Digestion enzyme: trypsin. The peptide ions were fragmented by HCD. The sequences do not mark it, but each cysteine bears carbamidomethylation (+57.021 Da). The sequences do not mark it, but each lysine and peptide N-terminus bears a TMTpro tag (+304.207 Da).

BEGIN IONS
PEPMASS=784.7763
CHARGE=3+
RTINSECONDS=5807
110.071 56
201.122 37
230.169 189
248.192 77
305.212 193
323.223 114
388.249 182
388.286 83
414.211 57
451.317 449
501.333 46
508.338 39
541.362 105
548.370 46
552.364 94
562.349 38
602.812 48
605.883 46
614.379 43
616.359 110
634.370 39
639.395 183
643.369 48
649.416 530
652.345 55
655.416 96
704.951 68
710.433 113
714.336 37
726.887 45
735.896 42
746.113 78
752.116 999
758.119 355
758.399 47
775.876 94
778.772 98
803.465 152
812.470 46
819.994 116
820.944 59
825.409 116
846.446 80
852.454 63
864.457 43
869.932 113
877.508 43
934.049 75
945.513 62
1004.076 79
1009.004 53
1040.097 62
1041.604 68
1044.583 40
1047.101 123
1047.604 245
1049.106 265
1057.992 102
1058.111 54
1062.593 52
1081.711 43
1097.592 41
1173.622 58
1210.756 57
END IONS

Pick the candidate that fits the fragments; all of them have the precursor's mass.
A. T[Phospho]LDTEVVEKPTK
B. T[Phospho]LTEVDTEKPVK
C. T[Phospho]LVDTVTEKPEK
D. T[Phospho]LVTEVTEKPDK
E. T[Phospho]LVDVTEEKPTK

Answer: A (T[Phospho]LDTEVVEKPTK). Ion matches (b and y): 14 for A, 4 for B, 3 for C, 3 for D and 10 for E.

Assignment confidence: very strong
Fragment matches:
tag ion	305.212
y_1	451.317
b_2-H3PO4	501.333
y_4++	541.362
y_2	552.364
int EK	562.349
y_5++	605.883
b_3-H3PO4	616.359
y_3	649.416
y_6++	655.416
y_7++	704.951
b_3	714.336
parent-H3PO4+++	752.116
parent-H2O+++	778.772
b_9-H3PO4++	803.465
y_9++	819.994
b_5-H3PO4	846.446
b_9++	852.454
y_10++	877.508
y_11++	934.049
b_6-H3PO4	945.513
b_7-H3PO4	1044.583
y_4	1081.711
b_8-H3PO4	1173.622
y_5	1210.756